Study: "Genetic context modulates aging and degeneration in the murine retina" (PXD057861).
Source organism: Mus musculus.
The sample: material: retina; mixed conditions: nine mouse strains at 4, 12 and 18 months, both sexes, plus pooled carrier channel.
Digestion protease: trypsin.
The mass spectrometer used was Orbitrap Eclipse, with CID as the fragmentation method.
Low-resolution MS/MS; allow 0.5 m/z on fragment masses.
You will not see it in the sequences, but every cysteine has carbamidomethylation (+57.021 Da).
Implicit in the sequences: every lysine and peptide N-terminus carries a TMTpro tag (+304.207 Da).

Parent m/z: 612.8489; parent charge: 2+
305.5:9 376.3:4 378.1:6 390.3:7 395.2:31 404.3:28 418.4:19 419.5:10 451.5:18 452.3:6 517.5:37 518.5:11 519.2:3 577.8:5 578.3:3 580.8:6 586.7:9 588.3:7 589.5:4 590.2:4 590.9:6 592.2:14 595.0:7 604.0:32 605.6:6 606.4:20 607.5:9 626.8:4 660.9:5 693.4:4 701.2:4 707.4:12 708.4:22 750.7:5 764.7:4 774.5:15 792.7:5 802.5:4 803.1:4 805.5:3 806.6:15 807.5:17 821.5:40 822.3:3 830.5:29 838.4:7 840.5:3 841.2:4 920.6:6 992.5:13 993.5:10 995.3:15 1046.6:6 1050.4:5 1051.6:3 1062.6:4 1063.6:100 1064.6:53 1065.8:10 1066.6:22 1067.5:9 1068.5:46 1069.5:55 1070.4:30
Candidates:
1. VLPSEYGR [firm, 98%]
Mods: only the fixed ones; Precursor error: -0.2 ppm; Protein: ABC transporter A subfamily member, A8a (Abca8a, A4PBQ7); Residues: 420-427; Protein's organism: Mus musculus; Order not fixed by the main ion series: P3-E5, Y6-R8
Fragment assignments:
  376.3 a1
  378.1 y3-NH3
  395.2 y3
  404.3 b1
  517.5 b2
  518.5 b2 iso1
  604.0 precursor-H2O^2
  708.4 y6
  802.5 a5
  821.5 y7
  822.3 y7 iso1
  830.5 b5